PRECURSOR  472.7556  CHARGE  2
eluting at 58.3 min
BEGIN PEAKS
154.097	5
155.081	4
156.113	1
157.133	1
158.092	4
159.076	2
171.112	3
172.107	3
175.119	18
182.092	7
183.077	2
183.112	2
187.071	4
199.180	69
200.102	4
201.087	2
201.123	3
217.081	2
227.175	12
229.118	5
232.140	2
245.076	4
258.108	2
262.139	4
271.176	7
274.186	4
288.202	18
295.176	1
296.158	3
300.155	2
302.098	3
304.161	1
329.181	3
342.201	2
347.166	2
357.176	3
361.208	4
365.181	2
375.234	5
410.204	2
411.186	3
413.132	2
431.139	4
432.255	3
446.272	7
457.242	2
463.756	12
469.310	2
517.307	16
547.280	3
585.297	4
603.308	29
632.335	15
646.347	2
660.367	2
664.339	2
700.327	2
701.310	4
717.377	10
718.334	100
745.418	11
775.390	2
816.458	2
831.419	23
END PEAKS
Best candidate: IIDEGELR (more likely than not, 65%); else LIDEGELR (less likely, 30%)
Mass alone cannot separate the I and L versions.
Neutral mass: 943.497 Da
Fragment assignments, assuming the first:
158.09,y1-NH3+
159.08,int. EG-CO
175.12,y1+
187.07,int. EG
199.18,a2+
201.12,int. ID-CO
217.08,int. DE-CO
227.18,b2+
229.12,int. ID
245.08,int. DE
271.18,y2-NH3+
288.20,y2+
300.16,int. GEL
302.10,int. DEG
342.20,b3+
431.14,int. DEGE
457.24,y4-NH3+
585.30,y5-H2O+
603.31,y5+
700.33,y6-H2O+
701.31,y6-NH3+
718.33,y6+
831.42,y7+

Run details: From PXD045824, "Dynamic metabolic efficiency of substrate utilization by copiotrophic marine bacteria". Organisms in this study: Alteromonas macleodii and Ruegeria pomeroyi DSS-3. Conditions of this sample: strain: DSS-3; material: cells; medium: acetate. The digestion used trypsin. Data acquired on Orbitrap Fusion.